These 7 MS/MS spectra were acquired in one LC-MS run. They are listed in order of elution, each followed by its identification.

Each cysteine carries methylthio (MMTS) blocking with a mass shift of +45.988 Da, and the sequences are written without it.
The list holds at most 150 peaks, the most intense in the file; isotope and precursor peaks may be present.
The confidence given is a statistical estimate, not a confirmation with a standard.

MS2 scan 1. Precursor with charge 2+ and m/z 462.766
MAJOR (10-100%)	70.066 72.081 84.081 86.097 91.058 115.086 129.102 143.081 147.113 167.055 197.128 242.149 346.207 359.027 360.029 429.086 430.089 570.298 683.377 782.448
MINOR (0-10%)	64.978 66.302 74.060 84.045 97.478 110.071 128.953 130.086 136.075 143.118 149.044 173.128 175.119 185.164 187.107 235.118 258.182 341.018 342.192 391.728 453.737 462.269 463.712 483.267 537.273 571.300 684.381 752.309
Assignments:
147.113  y1
346.207  y3
483.267  y4
570.298  y5
683.377  y6
342.192  y6²⁺
782.448  y7
391.728  y7²⁺
143.081  b2
242.149  b3
129.102  y1-H2O
130.086  y1-NH3
115.086  a2
72.081  Imm-V
84.045  Imm-Q-NH3
84.081  Imm-K-NH3
86.097  Imm-L/I
110.071  Imm-H
571.300  y5 M+1
684.381  y6 M+1
Proposed peptide: AAVLSHAQK (very high)
Intensity explained: 52% | Protein's organism: Saccharomyces cerevisiae

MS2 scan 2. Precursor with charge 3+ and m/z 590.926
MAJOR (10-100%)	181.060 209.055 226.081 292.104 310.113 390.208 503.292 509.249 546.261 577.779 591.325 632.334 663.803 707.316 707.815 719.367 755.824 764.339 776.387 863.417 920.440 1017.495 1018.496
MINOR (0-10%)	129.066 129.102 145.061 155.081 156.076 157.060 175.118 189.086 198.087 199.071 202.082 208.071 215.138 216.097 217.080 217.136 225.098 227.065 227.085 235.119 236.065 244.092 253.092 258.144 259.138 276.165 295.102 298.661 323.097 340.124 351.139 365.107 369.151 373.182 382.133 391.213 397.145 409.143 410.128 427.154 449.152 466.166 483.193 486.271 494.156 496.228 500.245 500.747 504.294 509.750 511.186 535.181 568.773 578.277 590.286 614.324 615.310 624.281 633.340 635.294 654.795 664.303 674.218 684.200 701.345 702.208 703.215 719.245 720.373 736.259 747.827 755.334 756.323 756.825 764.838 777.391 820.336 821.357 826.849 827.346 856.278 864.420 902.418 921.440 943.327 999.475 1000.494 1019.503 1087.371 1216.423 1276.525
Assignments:
175.118  y1
276.165  y2
390.208  y3
503.292  y4
632.334  y5
719.367  y6
776.387  y7
863.417  y8
920.440  y9
1017.495  y10
509.249  y10²⁺
577.779  y11²⁺
635.294  y12²⁺
663.803  y13²⁺
707.316  y14²⁺
764.339  y15²⁺
821.357  y16²⁺
244.092  b2
259.138  y2-NH3
373.182  y3-NH3
614.324  y5-H2O
615.310  y5-NH3
999.475  y10-H2O
500.245  y10-H2O²⁺
568.773  y11-H2O²⁺
654.795  y13-H2O²⁺
755.334  y15-H2O²⁺
755.824  y15-NH3²⁺
226.081  b2-H2O
227.065  b2-NH3
340.124  b3-H2O
427.154  b4-H2O
736.259  b7-H2O
216.097  a2
145.061  internal-SG
155.081  internal-PG
189.086  internal-SE-CO
199.071  internal-SE-H2O
202.082  internal-NS
217.080  internal-SE
225.098  internal-DH-CO
235.119  internal-HP
253.092  internal-DH
310.113  internal-GDH
397.145  internal-SGDH
227.085  b2-H2O M+1
391.213  y3 M+1
500.747  y10-H2O²⁺ M+1
504.294  y4 M+1
509.750  y10²⁺ M+1
578.277  y11²⁺ M+1
633.340  y5 M+1
664.303  y13²⁺ M+1
707.815  y14²⁺ M+1
720.373  y6 M+1
756.323  y15-NH3²⁺ M+1
756.825  y15-NH3²⁺ M+2
764.838  y15²⁺ M+1
777.391  y7 M+1
864.420  y8 M+1
921.440  y9 M+1
1018.496  y10 M+1
1019.503  y10 M+2
Proposed peptide: ENNSGDHPGSGSELNTR (very high)
Intensity explained: 76% | Protein's organism: Saccharomyces cerevisiae

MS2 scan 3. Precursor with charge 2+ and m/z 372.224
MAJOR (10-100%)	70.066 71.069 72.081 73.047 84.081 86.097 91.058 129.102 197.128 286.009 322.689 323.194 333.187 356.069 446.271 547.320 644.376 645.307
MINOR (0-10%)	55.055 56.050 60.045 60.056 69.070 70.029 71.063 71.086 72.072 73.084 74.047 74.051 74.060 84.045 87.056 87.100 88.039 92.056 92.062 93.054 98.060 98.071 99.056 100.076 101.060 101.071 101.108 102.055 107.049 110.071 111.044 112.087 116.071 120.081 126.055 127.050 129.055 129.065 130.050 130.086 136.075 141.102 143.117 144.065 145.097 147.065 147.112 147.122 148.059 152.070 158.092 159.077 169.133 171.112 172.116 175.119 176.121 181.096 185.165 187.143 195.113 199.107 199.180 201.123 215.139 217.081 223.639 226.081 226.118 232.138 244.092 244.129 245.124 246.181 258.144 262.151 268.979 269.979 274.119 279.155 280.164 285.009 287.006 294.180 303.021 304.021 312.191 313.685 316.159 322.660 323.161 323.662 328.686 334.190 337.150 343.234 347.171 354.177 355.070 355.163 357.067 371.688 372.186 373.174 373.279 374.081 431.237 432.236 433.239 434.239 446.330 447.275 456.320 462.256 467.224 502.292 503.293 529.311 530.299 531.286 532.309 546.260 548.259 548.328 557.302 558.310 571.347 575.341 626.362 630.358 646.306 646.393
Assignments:
175.119  y1
262.151  y2
333.187  y3
446.271  y4
223.639  y4²⁺
547.320  y5
644.376  y6
322.689  y6²⁺
197.128  b2
158.092  y1-NH3
245.124  y2-NH3
316.159  y3-NH3
529.311  y5-H2O
626.362  y6-H2O
313.685  y6-H2O²⁺
280.164  b3-H2O
169.133  a2
159.077  internal-AS
171.112  internal-PT-CO
181.096  internal-PT-H2O
187.143  internal-TL-CO
199.107  internal-PT
215.139  internal-TL
294.180  internal-PTL-H2O
312.191  internal-PTL
60.045  Imm-S
70.066  Imm-P
72.081  Imm-V
74.060  Imm-T
86.097  Imm-L/I
112.087  Imm-R-NH3
71.069  Imm-P M+1
72.072  Imm-P M+2
73.084  Imm-V M+1
87.100  Imm-L/I M+1
172.116  internal-PT-CO M+1
176.121  y1 M+1
323.194  y6²⁺ M+1
334.190  y3 M+1
447.275  y4 M+1
548.328  y5 M+1
Proposed peptide: VPTLASR (very high)
Intensity explained: 56% | Protein's organism: Saccharomyces cerevisiae

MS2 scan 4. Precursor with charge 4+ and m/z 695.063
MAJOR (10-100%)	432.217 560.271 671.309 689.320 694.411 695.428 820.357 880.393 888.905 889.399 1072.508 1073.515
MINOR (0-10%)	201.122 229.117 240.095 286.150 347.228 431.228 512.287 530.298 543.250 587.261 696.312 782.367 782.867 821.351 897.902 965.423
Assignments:
432.217  y4
560.271  y5
689.320  y6
820.357  y7
1072.508  b9
782.367  b14²⁺
897.902  b17²⁺
543.250  y5-NH3
671.309  y6-H2O
965.423  y8-H2O
888.905  b17-H2O²⁺
201.122  internal-SI
782.867  b14²⁺ M+1
889.399  b17-H2O²⁺ M+1
1073.515  b9 M+1
Proposed peptide: RFESSINTHPHAADGSSYMEQGNNK (high)
Intensity explained: 52% | Protein's organism: Saccharomyces cerevisiae

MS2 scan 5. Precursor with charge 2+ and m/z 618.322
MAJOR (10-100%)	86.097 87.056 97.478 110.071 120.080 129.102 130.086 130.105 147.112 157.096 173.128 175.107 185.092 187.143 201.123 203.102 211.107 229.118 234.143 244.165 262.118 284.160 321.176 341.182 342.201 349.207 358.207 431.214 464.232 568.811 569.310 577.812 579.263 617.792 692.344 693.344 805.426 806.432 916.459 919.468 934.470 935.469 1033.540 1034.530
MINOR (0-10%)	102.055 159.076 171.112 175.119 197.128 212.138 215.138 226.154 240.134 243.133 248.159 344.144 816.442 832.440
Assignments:
147.112  y1
248.159  y2
349.207  y3
464.232  y4
579.263  y5
692.344  y6
805.426  y7
934.470  y8
1033.540  y9
203.102  b2
431.214  b4
129.102  y1-H2O
130.086  y1-NH3
916.459  y8-H2O
185.092  b2-H2O
284.160  b3-H2O
175.107  a2
173.128  internal-TV-CO
201.123  internal-TV
211.107  internal-VE-H2O
215.138  internal-EI-CO
229.118  internal-VE
243.133  internal-EI
342.201  internal-VEI
344.144  internal-IDD
86.097  Imm-L/I
102.055  Imm-E
130.105  y1-H2O M+1
693.344  y6 M+1
806.432  y7 M+1
935.469  y8 M+1
Proposed peptide: TTVEIIDDTTK (very high)
Intensity explained: 74% | Protein's organism: Saccharomyces cerevisiae

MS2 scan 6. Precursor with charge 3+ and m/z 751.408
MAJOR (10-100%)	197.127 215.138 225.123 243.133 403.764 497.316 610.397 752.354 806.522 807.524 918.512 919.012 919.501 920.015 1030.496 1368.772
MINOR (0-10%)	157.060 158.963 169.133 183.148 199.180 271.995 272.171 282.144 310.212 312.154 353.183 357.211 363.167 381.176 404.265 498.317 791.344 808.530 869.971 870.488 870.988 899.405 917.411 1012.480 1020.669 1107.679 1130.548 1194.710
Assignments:
272.171  y2
497.316  y4
610.397  y5
806.522  y7
403.764  y7²⁺
1107.679  y10
1194.710  y11
1368.772  y13
918.512  y18²⁺
243.133  b2
225.123  b2-H2O
312.154  b3-H2O
215.138  a2
169.133  internal-PV-CO
197.127  internal-PV
282.144  internal-SPP
310.212  internal-IPV
404.265  y7²⁺ M+1
498.317  y4 M+1
807.524  y7 M+1
808.530  y7 M+2
919.012  y18²⁺ M+1
Proposed peptide: EISSPPSSVSSSSTIPVLPKPR (high)
Intensity explained: 76% | Protein's organism: Saccharomyces cerevisiae

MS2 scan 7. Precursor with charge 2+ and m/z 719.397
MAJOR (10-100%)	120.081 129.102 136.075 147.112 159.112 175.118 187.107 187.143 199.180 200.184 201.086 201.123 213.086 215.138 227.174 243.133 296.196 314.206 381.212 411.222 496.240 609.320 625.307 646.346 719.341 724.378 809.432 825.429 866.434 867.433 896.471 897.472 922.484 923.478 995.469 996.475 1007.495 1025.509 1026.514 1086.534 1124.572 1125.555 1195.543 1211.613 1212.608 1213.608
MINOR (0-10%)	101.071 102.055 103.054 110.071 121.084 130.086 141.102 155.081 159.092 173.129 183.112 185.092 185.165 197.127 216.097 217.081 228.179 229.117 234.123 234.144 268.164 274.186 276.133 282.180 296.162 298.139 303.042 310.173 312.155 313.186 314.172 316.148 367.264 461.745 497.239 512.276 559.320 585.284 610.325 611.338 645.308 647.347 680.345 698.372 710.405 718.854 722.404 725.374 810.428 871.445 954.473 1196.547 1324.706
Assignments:
147.112  y1
234.144  y2
381.212  y3
496.240  y4
609.320  y5
722.404  y6
809.432  y7
896.471  y8
1025.509  y9
1124.572  y10
1211.613  y11
1324.706  y12
227.174  b2
314.206  b3
129.102  y1-H2O
130.086  y1-NH3
1007.495  y9-H2O
296.196  b3-H2O
611.338  b6-H2O
698.372  b7-H2O
199.180  a2
159.112  internal-SV-CO
173.129  internal-LS-CO
183.112  internal-LS-H2O
187.107  internal-SV
201.123  internal-LS
217.081  internal-ES
229.117  internal-VE
298.139  internal-SVE-H2O
316.148  internal-SVE
102.055  Imm-E
120.081  Imm-F
121.084  Imm-F M+1
200.184  a2 M+1
228.179  b2 M+1
497.239  y4 M+1
610.325  y5 M+1
810.428  y7 M+1
897.472  y8 M+1
1026.514  y9 M+1
1212.608  y11 M+1
1213.608  y11 M+2
Proposed peptide: ILSVESSIIDFSK (very high)
Intensity explained: 61% | Protein's organism: Saccharomyces cerevisiae

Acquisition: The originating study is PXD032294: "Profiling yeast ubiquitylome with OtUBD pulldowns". Taxon: Saccharomyces cerevisiae. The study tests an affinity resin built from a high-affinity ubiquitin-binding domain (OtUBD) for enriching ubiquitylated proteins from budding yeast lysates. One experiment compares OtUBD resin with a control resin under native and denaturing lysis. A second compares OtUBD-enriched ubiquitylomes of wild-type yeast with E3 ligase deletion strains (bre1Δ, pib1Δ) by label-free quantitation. Conditions of this sample: material: whole cell lysate, affinity pulldown eluate; medium: YPD; time: mid-exponential phase. Protease for the digest: trypsin. Analysis was carried out on Q Exactive.